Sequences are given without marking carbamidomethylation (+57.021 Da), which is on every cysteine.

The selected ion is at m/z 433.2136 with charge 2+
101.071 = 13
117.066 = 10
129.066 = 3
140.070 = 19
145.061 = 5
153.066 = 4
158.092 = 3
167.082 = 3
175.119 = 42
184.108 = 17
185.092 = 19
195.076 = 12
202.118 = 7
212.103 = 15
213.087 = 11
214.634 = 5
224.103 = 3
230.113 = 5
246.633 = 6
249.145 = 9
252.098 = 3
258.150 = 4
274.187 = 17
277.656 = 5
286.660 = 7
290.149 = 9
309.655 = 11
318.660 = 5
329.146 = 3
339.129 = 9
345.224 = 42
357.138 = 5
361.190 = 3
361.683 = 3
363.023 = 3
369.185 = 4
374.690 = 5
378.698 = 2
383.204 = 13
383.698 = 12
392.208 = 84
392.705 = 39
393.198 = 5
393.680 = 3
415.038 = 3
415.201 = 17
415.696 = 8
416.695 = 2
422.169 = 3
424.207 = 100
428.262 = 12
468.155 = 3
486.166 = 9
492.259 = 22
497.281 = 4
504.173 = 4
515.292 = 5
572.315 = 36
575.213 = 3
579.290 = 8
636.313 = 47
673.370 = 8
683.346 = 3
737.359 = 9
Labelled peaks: a1 101.07, internal GS-CO 117.07, internal GS 145.06, y1-NH3 158.09, y1 175.12, a2 202.12, b2-H2O 212.10, b2-NH3 213.09, y4-CH4SO^2 214.63, b2 230.11, y4^2 246.63, y5-CH4SO^2 258.15, y2 274.19, y6-CH4SO^2 286.66, y5^2 290.15, y6-H2O^2 309.66, y6^2 318.66, y3 345.22, b4-NH3 357.14, y7^2 369.19, prec-H2O^2 424.21, y4-CH4SO 428.26, y4 492.26, b5-NH3 504.17, y5-CH4SO 515.29, y6-CH4SO 572.32, b6-NH3 575.21, y5 579.29, y6 636.31, y7 737.36
Best match: QTGSM(+15.99)AVR
Reliability: very high
Theoretical neutral mass: 864.4124 Da; Error: +0.3 ppm; Share of listed intensity explained: 58%; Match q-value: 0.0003; Observed mass: 864.413 Da; Residues the ladder does not order: none

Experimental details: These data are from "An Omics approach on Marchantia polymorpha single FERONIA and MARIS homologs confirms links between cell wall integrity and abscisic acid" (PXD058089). The sample derives from Marchantia polymorpha. Conditions of this sample: run type: fraction series; material: thallus with rhizoids; pooled conditions: Tak-1, Tak-2, Mpfer-1, Mpmri-1; extract: strong cation exchange fractionation; fraction: SCX fraction 5. Protein digestion was performed with trypsin. Data were collected with HCD fragmentation on Q Exactive Plus.